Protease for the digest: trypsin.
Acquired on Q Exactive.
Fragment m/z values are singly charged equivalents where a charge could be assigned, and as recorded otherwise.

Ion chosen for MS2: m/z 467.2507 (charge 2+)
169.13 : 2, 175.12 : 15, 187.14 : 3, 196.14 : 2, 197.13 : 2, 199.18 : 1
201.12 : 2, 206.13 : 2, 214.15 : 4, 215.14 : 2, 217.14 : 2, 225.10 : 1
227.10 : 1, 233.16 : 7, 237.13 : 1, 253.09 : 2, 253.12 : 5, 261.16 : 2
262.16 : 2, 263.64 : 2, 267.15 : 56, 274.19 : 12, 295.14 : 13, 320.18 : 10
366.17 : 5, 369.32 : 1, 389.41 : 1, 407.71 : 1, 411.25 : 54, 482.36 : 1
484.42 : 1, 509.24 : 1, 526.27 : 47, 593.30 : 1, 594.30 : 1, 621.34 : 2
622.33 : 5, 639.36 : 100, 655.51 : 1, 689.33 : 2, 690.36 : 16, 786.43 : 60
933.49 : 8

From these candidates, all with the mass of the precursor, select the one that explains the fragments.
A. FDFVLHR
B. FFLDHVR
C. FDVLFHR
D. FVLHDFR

The answer is B, FFLDHVR.

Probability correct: 0.99
Fragment matches: 639.36 y(5) | 786.43 y(6) | 267.15 a(2) | 411.25 y(3) | 526.27 y(4) | 175.12 y(1) | 295.14 b(2) | 274.19 y(2) | 320.18 y(5)++ | 933.49 parent | 233.16 int FL-CO | 366.17 int LDH | 622.33 y(5)-NH3 | 253.09 int DH | 261.16 int FL | 621.34 y(5)-H2O | 263.64 y(4)++ | 237.13 int HV | 509.24 y(4)-NH3 | 225.10 int DH-CO